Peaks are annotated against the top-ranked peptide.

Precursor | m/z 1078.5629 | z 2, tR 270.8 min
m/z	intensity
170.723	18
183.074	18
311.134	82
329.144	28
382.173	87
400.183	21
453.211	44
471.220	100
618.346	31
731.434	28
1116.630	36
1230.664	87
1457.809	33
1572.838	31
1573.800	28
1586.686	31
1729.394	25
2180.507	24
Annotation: 183.074 (b2-18) | 311.134 (b3-18) | 329.144 (b3) | 382.173 (b4-18) | 400.183 (b4) | 453.211 (b5-18) | 471.220 (b5) | 618.346 (y5) | 731.434 (y6) | 1116.630 (y10) | 1230.664 (y11) | 1457.809 (y13) | 1572.838 (y14)
ID: EAQAAIDNLNGTNLLEQTIK (prob. 90%)
Molecular formula: C91H154N26O34; Bond coverage: 9 of 19; Source protein: RNA-binding protein 8A (TRIADDRAFT_63736, B3RRM4); Residues: 127-146; Precursor neutral mass: 2155.111 Da; Residues whose order the peaks leave open: E1-Q3, N8-L9, G11-L14, E16-K20

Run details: The sample is from Trichoplax sp. H2. Sample conditions: material: whole animals. enzyme=trypsin. Instrument used: Q Exactive. Fragmentation used: HCD.